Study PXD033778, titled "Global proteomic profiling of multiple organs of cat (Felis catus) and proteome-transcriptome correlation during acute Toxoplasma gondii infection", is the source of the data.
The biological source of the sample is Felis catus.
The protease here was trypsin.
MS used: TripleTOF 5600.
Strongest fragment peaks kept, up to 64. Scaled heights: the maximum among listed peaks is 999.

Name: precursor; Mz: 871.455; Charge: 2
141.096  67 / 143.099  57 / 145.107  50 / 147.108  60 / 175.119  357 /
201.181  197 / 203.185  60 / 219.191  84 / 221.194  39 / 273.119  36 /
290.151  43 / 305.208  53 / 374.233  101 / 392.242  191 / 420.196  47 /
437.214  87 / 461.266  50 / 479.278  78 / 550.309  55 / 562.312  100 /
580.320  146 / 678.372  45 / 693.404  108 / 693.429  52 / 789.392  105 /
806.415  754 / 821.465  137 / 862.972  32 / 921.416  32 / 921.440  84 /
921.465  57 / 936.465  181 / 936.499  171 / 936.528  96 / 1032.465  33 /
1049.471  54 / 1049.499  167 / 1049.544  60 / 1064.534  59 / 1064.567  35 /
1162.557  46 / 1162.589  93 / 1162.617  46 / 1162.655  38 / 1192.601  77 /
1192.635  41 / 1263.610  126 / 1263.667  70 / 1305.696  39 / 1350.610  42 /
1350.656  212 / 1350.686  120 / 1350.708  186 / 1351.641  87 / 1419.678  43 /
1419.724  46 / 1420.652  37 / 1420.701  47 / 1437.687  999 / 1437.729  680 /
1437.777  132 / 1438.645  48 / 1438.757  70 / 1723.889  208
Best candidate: [+304.2054]-SSTIQDQQLFDR [0.99]
Molecular formula: C67[13C]7H120N21[15N]O26
Explained intensity: 42%
Species: Felis catus
Neutral mass: 1740.895 Da
Order taken from the database: none
Interpreted peaks:
y1	175.119
y2	290.151
y3	437.214
y4	550.309
y6	806.415
y7	921.440
y8	1049.499
y9	1162.589
y10	1263.610
y11	1350.656
b1	392.242
b2	479.278
b3	580.320
b4	693.404
b5	821.465
b6	936.499
b7	1064.567
b8	1192.601
b9	1305.696
y2-NH3	273.119
y6-NH3	789.392
y8-NH3	1032.465
b2-H2O	461.266
b3-H2O	562.312